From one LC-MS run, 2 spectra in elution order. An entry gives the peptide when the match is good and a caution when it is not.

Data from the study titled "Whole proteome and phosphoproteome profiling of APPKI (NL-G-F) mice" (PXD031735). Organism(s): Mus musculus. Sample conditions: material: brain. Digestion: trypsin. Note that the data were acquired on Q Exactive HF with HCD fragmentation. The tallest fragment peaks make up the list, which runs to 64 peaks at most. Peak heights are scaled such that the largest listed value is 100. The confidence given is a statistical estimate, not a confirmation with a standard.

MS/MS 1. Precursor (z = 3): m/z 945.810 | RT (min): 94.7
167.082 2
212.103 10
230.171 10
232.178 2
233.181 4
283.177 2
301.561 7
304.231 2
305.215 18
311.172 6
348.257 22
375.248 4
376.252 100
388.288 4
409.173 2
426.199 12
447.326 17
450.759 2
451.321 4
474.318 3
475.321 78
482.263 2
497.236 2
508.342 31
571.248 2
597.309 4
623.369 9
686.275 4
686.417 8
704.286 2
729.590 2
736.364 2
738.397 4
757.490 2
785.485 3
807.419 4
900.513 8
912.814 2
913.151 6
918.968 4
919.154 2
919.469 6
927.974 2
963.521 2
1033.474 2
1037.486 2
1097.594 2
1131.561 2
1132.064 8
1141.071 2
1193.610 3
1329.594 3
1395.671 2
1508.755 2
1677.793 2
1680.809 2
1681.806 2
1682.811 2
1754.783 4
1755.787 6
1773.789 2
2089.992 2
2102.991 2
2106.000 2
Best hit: (+304.21)-AVPNVDAGSIISDTERS(+79.97)DDGK(+304.21) isolated at M+1
Assignment confidence: secure
Competing matches: n/a
Calculated monoisotopic mass: 2833.3992 Da
Intensity explained: 80%
Bond coverage: 9 of 20
Assignments: y1+ (451.321) | y2+ (508.342) | y3+ (623.369) | y4+ (738.397) | b1+ (376.252) | b2+ (475.321) | b4+ (686.417) | b5+ (785.485) | b6+ (900.513) | y5-H3PO4+ (807.419) | y6-H3PO4+ (963.521) | y6-H3PO4++ (482.263) | y8-H3PO4+ (1193.610) | y8-H3PO4++ (597.309) | y10-H3PO4+ (1395.671) | y11-H3PO4+ (1508.755) | y15-H3PO4++ (918.968) | y19-H3PO4++ (1131.561) | b9-H2O+ (1097.594) | a1+ (348.257) | a2+ (447.326) | a5+ (757.490) | precursor-H3PO4+++ (912.814) | int(PN) (212.103) | int(VPN) (311.172) | int(PNVD) (426.199) | int(PNVDA) (497.236) | cleaved tag (305.215) | precursor-H3PO4+++ iso1 (913.151) | y15-H3PO4++ iso1 (919.469) | y19-H3PO4++ iso1 (1132.064)

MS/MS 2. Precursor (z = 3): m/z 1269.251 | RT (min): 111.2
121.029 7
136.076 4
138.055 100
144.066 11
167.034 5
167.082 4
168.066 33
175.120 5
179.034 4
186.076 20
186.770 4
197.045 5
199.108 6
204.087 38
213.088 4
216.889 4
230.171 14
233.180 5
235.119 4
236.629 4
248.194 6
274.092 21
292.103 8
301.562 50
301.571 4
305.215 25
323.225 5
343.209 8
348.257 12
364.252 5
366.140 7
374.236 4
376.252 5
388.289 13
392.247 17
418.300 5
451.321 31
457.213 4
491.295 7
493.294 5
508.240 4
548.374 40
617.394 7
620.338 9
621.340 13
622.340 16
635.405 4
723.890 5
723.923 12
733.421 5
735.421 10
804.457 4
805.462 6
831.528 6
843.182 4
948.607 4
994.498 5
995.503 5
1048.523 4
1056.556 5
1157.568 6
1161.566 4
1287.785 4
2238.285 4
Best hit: (+304.21)-STELGSDYY(+79.97)ELSDSRGSAQESLDT(+79.97)ISPK(+304.21) isolated at M+2
Assignment confidence: outside chance
Competing matches: (+304.21)-STELGSDYYELSDSRGSAQES(+79.97)LDT(+79.97)ISPK(+304.21) isolated at M+2 (outside chance); (+304.21)-STELGSDYYELSDS(+79.97)RGSAQESLDT(+79.97)ISPK(+304.21) isolated at M+2 (outside chance); (+304.21)-STELGSDYYELS(+79.97)DSRGSAQESLDT(+79.97)ISPK(+304.21) isolated at M+2 (outside chance)
Assignments (first sequence): y1+ (451.321) | y2+ (548.374) | y3+ (635.405) | b1+ (392.247) | b2+ (493.294) | b3+ (622.340) | b4+ (735.421) | b7+ (994.498) | b8+ (1157.568) | y3-H2O+ (617.394) | y5-H3PO4+ (831.528) | a1+ (364.252) | Y immonium (136.076) | cleaved tag (305.215) | b7+ iso1 (995.503)